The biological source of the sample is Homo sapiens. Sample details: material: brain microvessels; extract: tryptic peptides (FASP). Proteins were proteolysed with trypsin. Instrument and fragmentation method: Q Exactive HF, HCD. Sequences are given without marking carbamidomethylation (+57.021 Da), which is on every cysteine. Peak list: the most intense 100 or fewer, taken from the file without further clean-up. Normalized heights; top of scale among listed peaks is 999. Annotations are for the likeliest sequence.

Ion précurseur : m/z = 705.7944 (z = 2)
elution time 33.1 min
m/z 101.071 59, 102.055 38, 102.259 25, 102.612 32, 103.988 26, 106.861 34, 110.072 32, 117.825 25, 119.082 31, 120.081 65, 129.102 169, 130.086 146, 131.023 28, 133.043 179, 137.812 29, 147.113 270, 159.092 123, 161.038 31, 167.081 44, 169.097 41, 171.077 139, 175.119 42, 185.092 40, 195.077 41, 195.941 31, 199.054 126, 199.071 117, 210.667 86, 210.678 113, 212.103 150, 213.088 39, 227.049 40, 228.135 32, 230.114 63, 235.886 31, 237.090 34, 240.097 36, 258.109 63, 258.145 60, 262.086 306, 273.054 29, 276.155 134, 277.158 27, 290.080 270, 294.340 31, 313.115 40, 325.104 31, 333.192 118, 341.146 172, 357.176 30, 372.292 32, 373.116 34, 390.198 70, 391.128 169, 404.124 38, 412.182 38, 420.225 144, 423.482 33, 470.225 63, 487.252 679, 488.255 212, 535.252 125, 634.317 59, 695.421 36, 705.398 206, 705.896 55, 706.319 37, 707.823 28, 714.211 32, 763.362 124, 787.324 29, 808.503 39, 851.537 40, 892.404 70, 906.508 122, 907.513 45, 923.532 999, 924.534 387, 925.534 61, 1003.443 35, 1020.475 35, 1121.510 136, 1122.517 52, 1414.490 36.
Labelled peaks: 147.113 -> y1 +K; 333.192 -> y2 +W; 420.225 -> y3 +S; 535.252 -> y4 +D; 634.317 -> y5 +V; 763.362 -> y6 +E; 892.404 -> y7 +E; 1121.510 -> y9 +TQ; 290.080 -> b2 +CE; 391.128 -> b3 +T; 129.102 -> y1-H2O; 130.086 -> y1-NH3; 1003.443 -> y8-NH3; 373.116 -> b3-H2O; 133.043 -> a1; 262.086 -> a2; 101.071 -> Q immonium; 102.055 -> E immonium; 159.092 -> W immonium; 1122.517 -> y9 M+1
Ranking: {"CETQEEVDSWK": 0.99}
Monoisotopic mass: 1409.5769 Da; Intensity explained: 32%; Bonds covered: 9 of 10; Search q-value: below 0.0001; Protein match: Dynamin-1 (DNM1, Q05193); Species: Homo sapiens; Neutral mass: 1409.574 Da; Peptide ends: one end was not made by the enzyme